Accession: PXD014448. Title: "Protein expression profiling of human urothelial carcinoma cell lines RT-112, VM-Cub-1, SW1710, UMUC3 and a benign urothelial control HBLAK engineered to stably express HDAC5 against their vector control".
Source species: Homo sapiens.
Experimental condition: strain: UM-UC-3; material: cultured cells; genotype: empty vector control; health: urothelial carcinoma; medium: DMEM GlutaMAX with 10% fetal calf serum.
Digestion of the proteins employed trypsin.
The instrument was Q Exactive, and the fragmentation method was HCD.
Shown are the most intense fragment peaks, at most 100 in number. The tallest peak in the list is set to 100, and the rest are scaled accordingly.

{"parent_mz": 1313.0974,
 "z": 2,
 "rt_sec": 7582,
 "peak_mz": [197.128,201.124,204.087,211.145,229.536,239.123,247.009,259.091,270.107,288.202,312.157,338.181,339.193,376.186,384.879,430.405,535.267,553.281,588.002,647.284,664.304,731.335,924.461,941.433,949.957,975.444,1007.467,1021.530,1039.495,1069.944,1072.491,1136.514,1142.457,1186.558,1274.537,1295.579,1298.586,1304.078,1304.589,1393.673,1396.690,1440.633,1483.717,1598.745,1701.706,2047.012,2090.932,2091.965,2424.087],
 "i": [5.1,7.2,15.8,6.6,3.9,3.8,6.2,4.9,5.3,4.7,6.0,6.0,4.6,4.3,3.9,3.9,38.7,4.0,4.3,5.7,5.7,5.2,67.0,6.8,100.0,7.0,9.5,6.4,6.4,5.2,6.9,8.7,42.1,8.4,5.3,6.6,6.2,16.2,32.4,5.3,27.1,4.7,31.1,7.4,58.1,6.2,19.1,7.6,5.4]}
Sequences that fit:
* [Gln->pyro-Glu]-QLEEEDGSRDSPLFDFIESC[Carbamidomethyl]LR [very high, 99%]
Modifications: cyclisation to pyroglutamate on the N-terminus and carbamidomethylation on C20 | Theoretical neutral mass: 2624.1701 Da | Precursor error: +3.9 ppm | Matched intensity: 77% | Backbone bonds with an ion: 12 of 21 | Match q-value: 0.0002 | Source protein: Coatomer subunit gamma-1 (COPG1, Q9Y678) | Protein's organism: Homo sapiens | Observed mass: 2624.180 Da
Explained peaks:
288.202: y2 +LR
535.267: y4 +SC[Carbamidomethyl]
664.304: y5 +E
924.461: y7 +FI
1039.495: y8 +D
1186.558: y9 +F
1396.690: y11 +PL
1483.717: y12 +S
1598.745: y13 +D
949.957: y16++ +GSR
1007.467: y17++ +D
1136.514: y19++ +EE
1142.457: b10
1701.706: b15
2090.932: b18 +FIE
647.284: y5-NH3
941.433: y16-NH3++
197.128: a2
1304.078: p-H2O++
1304.589: p-NH3++
211.145: int. PL
259.091: int. EE
376.186: int. LFD